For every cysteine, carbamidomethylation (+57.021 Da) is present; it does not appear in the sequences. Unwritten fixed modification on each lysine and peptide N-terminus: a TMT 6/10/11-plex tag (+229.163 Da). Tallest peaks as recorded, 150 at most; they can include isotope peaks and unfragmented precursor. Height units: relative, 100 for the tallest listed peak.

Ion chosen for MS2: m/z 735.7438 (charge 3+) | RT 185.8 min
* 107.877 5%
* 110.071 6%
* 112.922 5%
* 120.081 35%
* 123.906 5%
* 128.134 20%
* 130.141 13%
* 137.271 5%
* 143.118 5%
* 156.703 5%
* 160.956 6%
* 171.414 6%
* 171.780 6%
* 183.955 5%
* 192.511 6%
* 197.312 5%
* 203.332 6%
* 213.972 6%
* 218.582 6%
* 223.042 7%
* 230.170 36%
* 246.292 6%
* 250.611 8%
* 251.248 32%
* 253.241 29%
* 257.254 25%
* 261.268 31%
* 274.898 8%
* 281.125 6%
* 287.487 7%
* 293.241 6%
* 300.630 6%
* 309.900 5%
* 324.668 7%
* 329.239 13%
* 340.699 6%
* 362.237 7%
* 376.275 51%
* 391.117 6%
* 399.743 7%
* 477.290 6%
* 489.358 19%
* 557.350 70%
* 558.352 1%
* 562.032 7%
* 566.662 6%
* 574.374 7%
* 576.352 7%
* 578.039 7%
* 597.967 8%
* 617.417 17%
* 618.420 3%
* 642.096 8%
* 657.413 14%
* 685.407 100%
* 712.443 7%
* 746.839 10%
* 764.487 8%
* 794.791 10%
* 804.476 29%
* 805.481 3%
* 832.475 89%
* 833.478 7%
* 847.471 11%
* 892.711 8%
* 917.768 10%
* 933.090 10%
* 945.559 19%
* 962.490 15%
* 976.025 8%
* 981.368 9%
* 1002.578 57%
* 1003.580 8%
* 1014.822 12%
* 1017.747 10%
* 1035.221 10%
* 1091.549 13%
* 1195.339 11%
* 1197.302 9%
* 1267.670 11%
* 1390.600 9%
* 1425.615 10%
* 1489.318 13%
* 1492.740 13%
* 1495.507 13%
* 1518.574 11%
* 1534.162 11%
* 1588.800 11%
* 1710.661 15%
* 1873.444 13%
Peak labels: 376.28 y1, 489.36 y2, 617.42 y3, 847.47 y5, 962.49 y6, 329.24 b1, 557.35 b3, 685.41 b4, 832.48 b5, 945.56 b6, 1002.58 b7, 1588.80 b12, 657.41 a4, 804.48 a5, 120.08 Imm-F, 230.17 tag ion, 128.13 reporter ion, 130.14 reporter ion, 558.35 b3 iso1, 618.42 y3 iso1, 805.48 a5 iso1, 833.48 b5 iso1, 1003.58 b7 iso1
Top hit: VLDQFIGLQDDDQIK
Confidence in the match: confident, 99%
Elemental formula: C93[13C]8H163N21[15N]2O31
Calculated mass: 2204.2094 Da
Precursor error: +0.1 ppm
Backbone bonds with an ion: 11 of 14
Observed mass: 2204.210 Da
Stretches of unproven order: L2-D3, L8-Q9

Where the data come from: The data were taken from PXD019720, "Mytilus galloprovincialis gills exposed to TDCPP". Derived from Mytilus galloprovincialis. Experimental condition: run type: fraction series; material: gills; mixed conditions: control, solvent control (acetone) and TDCPP 10 µg/L at 7 and 28 days; extract: high pH reversed-phase peptide fraction; fraction: fraction 4. Protease: trypsin. Tandem mass spectra were obtained on LTQ Orbitrap Elite.